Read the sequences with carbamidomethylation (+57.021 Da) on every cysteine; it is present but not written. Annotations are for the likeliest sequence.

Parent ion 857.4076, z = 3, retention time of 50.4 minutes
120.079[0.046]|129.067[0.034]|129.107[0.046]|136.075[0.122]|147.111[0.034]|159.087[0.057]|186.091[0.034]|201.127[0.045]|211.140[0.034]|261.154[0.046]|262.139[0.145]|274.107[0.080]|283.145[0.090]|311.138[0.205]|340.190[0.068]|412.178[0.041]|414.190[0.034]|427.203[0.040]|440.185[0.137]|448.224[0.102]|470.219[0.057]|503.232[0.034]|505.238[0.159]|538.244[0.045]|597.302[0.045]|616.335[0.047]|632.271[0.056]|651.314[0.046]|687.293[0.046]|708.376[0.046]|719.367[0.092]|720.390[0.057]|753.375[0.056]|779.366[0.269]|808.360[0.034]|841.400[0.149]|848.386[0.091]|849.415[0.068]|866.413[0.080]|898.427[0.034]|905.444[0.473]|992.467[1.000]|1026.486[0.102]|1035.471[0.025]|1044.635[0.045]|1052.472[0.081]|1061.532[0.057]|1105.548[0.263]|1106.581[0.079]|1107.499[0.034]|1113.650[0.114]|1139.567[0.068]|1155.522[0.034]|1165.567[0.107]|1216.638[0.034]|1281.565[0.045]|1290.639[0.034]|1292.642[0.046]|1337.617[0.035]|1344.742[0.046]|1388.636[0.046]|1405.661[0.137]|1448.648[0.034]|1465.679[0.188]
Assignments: {"y1 +K": 147.111, "y2 +D": 262.139, "y3 +W": 448.224, "y4 +G": 505.238, "y6 +TI": 719.367, "y8 +GE": 905.444, "y9 +S": 992.467, "y10 +I": 1105.548, "y12 +GQ": 1290.639, "y13 +D": 1405.661, "b2 +YF": 311.138, "b3 +E": 440.185, "b6 +PLE": 779.366, "b8 +SW": 1052.472, "b9 +L": 1165.567, "b11 +DG": 1337.617, "b12 +Q": 1465.679, "y13-NH3": 1388.636, "b7-H2O": 848.386, "b12-NH3": 1448.648, "a2": 283.145, "internal EPL": 340.190, "F immonium": 120.079, "Y immonium": 136.075}
Candidate sequences:
- YFEPLESWLDGQISGETIGWDK (99%)
Precursor mass error: -0.1 ppm; Backbone bonds with an ion: 15 of 21; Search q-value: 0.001; From protein: Angiotensin-converting enzyme (A0A1Z5L0U6); Species: Ornithodoros moubata; Order not shown by the fragments: Y1-F2, P4-E6, S7-W8, G15-E16, T17-I18

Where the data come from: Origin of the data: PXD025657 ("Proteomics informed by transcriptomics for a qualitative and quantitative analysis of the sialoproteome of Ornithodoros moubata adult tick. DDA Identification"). Biological source: Ornithodoros moubata. For digestion, trypsin was used. Instrument | TripleTOF 6600.